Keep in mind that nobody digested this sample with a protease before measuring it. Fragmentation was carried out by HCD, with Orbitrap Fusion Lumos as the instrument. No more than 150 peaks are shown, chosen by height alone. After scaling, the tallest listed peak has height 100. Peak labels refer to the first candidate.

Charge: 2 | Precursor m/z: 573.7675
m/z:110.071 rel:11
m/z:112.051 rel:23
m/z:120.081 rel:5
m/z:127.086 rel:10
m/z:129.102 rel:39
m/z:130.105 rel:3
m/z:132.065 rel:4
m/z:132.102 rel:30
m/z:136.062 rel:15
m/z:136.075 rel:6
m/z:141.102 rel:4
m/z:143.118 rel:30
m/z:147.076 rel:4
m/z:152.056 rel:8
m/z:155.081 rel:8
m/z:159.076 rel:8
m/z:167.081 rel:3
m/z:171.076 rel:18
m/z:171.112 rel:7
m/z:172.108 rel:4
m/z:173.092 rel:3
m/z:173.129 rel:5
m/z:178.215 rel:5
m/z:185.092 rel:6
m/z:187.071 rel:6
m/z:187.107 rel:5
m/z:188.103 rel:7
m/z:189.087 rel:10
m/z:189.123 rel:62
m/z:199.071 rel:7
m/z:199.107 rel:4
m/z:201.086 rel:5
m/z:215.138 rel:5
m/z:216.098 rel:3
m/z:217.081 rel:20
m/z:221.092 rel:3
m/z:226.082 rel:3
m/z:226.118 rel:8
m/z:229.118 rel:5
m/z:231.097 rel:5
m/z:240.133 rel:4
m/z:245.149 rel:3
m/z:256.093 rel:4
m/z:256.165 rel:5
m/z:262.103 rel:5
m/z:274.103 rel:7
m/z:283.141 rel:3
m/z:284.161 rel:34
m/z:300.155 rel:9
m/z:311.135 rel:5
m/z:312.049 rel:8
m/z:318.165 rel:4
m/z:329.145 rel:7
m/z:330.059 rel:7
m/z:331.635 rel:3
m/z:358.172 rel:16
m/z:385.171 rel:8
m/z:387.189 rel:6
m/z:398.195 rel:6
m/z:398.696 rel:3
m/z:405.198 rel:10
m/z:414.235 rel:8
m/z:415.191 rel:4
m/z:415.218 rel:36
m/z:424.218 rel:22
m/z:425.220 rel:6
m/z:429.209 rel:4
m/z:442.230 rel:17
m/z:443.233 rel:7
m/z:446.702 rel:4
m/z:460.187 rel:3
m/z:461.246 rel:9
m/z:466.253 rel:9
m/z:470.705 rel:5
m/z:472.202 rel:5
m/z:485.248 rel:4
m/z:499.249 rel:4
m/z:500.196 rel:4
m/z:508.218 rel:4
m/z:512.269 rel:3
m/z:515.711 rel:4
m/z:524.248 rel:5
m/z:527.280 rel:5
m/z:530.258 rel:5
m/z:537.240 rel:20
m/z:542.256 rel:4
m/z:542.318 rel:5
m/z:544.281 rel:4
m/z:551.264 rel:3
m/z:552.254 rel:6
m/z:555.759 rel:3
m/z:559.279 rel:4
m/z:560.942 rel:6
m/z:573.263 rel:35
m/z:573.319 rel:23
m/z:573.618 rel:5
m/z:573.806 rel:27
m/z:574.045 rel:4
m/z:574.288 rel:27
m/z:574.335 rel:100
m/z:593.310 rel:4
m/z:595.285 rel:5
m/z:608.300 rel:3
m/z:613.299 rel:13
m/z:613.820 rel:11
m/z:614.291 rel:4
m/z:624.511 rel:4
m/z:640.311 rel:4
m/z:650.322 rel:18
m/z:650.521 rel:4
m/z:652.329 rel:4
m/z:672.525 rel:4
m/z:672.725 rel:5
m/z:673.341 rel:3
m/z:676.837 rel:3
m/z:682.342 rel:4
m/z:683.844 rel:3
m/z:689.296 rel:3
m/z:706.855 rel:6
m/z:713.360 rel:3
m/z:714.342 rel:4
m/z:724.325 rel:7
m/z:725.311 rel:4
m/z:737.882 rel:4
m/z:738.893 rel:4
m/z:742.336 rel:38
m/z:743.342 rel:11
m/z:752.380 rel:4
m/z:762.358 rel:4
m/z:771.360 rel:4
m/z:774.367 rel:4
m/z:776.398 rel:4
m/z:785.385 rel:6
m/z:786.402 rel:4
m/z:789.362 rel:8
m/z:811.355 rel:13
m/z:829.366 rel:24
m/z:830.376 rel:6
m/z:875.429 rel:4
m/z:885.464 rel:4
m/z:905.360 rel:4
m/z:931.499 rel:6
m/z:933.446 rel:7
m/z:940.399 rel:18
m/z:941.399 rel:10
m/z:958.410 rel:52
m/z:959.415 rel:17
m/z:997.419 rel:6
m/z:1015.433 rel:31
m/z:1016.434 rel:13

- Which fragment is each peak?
  132.102 y1 +L, 189.123 y2 +G, 318.165 y3 +E, 405.198 y4 +S, 789.362 y8, 358.172 b3 +KND, 542.256 b5 +PS, 613.299 b6 +A, 742.336 b7 +E, 829.366 b8 +S, 415.191 b8^2+, 958.410 b9 +E, 1015.433 b10 +G, 508.218 b10^2+, 171.112 y2-H2O, 300.155 y3-H2O, 387.189 y4-H2O, 226.118 b2-NH3, 524.248 b5-H2O, 595.285 b6-H2O, 724.325 b7-H2O, 725.311 b7-NH3, 811.355 b8-H2O, 940.399 b9-H2O, 470.705 b9-H2O^2+, 997.419 b10-H2O, 714.342 a7, 256.093 SEG-H2O internal, 274.103 SEG internal, 385.171 PSAE internal, 472.202 PSAES internal, 743.342 b7 M+1, 830.376 b8 M+1, 941.399 b9-H2O M+1, 959.415 b9 M+1, 1016.434 b10 M+1

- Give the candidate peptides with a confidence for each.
  KNDPSAESEGL
Assignment confidence: firm, 99%
Alternative assignments: none found

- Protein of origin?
  Corrinoid adenosyltransferase MMAB (MMAB, Q96EY8), residues 240 to 250.

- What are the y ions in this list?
  y1, y2, y3, y4 and y8.